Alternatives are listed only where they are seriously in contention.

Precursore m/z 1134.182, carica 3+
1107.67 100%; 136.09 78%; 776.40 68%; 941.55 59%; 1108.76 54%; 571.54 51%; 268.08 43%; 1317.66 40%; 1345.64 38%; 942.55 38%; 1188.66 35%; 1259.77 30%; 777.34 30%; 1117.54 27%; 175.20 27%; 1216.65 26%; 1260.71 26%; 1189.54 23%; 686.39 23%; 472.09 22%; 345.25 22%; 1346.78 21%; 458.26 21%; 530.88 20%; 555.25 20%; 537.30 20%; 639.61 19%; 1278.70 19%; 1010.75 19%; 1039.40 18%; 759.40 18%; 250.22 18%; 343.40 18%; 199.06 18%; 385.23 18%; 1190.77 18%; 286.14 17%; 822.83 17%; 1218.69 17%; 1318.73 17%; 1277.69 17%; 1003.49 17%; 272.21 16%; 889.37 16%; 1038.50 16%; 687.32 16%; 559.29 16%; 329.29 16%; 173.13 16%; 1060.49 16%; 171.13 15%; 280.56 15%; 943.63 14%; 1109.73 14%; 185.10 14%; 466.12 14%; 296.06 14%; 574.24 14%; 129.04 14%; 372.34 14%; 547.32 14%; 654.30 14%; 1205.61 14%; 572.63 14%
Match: RDTSSNDINGGVEPTPSTVST(+79.97)PS(+79.97)PSADLLGLR
Confidence: 35%
Could also be: RDTSSNDINGGVEPT(+79.97)PSTVSTPS(+79.97)PSADLLGLR (confidence 30%); RDTSSNDINGGVEPTPSTVS(+79.97)TPS(+79.97)PSADLLGLR (confidence 15%); RDTSSNDINGGVEPTPS(+79.97)TVSTPS(+79.97)PSADLLGLR (confidence 10%)
Neutral mass: 3399.524 Da
Fragment matches for the first candidate:
1107.67 100% = y11-98; 136.09 78% = n/a; 776.40 68% = b7; 941.55 59% = y9; 1108.76 54% = y11-98 iso1; 571.54 51% = y5; 268.08 43% = n/a; 1317.66 40% = a13; 1345.64 38% = b13; 942.55 38% = y9 iso1; 1188.66 35% = y11-17 or a12; 1259.77 30% = n/a; 777.34 30% = b7 iso1; 1117.54 27% = b11; 175.20 27% = y1; 1216.65 26% = b12; 1260.71 26% = n/a; 1189.54 23% = n/a; 686.39 23% = y6; 472.09 22% = n/a; 345.25 22% = y3; 1346.78 21% = b13 iso1; 458.26 21% = y4; 530.88 20% = b10^2; 555.25 20% = n/a; 537.30 20% = n/a; 639.61 19% = n/a; 1278.70 19% = n/a; 1010.75 19% = n/a; 1039.40 18% = n/a; 759.40 18% = n/a; 250.22 18% = n/a; 343.40 18% = n/a; 199.06 18% = n/a; 385.23 18% = n/a; 1190.77 18% = n/a; 286.14 17% = n/a; 822.83 17% = n/a; 1218.69 17% = n/a; 1318.73 17% = n/a; 1277.69 17% = n/a; 1003.49 17% = b9; 272.21 16% = b2; 889.37 16% = b8; 1038.50 16% = n/a; 687.32 16% = n/a; 559.29 16% = b11^2; 329.29 16% = n/a; 173.13 16% = y3^2; 1060.49 16% = b10; 171.13 15% = n/a; 280.56 15% = n/a; 943.63 14% = n/a; 1109.73 14% = n/a; 185.10 14% = n/a; 466.12 14% = n/a; 296.06 14% = n/a; 574.24 14% = n/a; 129.04 14% = n/a; 372.34 14% = n/a; 547.32 14% = b5; 654.30 14% = n/a; 1205.61 14% = y11; 572.63 14% = y5 iso1

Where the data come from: The biological source of the sample is Mus musculus. The instrument was Orbitrap Fusion Lumos. Fragment masses are of low resolution, good to about 0.5 m/z.